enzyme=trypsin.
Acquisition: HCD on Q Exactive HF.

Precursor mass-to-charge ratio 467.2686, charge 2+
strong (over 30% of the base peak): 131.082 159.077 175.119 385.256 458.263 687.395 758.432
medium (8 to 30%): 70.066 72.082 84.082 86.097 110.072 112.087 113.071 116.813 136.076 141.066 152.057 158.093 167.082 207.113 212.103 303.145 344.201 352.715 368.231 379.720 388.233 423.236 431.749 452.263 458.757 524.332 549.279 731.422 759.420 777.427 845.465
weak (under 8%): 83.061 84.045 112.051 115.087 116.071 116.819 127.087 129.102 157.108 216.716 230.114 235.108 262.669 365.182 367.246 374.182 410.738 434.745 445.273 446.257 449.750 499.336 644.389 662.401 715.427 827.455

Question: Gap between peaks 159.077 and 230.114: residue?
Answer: A gap of 71.037 fits alanine (A), residue mass 71.037.

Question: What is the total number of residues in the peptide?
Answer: 8 amino acid residues.

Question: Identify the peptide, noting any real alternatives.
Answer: ASAYRPLR
ID confidence: 99%

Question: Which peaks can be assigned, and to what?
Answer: y1 175.119, y3 385.256, y5++ 352.715, y6++ 388.233, y7++ 431.749, b2 159.077, b3 230.114, b5 549.279, b7 759.420, y1-H2O 157.108, y1-NH3 158.093, y3-H2O 367.246, y3-NH3 368.231, y4-NH3 524.332, y4-NH3++ 262.669, y5-NH3 687.395, y5-NH3++ 344.201, y6-NH3 758.432, y6-NH3++ 379.720, y7-NH3 845.465, y7-NH3++ 423.236, b2-H2O 141.066, b3-H2O 212.103, a2 131.082, a7 731.422, precursor-H2O++ 458.263, precursor-NH3++ 458.757, int. AY-CO 207.113, int. AY 235.108, Imm-P 70.066, Imm-L/I 86.097, Imm-R-NH3 112.087, Imm-Y 136.076

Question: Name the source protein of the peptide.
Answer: Succinate dehydrogenase/fumarate reductase, flavoprotein subunit or L-aspartate oxidase (sdhA or nadB, A0A0S4KN65), residues 43 to 50.

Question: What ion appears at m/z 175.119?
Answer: m/z 175.119 represents y1, namely the last residue (R), charge 1+.